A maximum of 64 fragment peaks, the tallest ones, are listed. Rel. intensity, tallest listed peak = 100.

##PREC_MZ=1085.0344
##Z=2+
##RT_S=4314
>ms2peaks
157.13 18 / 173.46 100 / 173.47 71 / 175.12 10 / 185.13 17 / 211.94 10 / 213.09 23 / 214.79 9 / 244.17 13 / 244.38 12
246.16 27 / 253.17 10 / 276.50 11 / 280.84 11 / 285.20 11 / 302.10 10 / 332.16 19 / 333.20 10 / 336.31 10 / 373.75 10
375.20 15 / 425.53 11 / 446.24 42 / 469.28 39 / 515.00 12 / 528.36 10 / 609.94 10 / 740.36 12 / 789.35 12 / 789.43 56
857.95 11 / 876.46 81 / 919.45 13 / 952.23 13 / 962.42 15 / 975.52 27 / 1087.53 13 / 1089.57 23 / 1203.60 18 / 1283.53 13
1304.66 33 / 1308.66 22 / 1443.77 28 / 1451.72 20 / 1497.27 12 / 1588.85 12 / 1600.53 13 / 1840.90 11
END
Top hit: IAFPDSSFTNNVSPFVAEAR
Estimated probability: 99%
PTMs: none | Precursor mass error: +0.2 ppm | Share of listed intensity explained: 40% | Order taken from the database: I1-A2, F3-S7, P14-V16
Annotation: 157.13 a2, 175.12 y1, 185.13 b2, 246.16 y2, 332.16 int. SPF, 375.20 y3, 446.24 y4, 789.43 y7, 876.46 y8, 975.52 y9, 1089.57 y10, 1203.60 y11, 1304.66 y12, 1451.72 y13

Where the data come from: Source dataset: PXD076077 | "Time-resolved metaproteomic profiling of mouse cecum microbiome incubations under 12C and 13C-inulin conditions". Digestion: trypsin. The mass spectrometer used was Orbitrap Fusion, with HCD as the fragmentation method.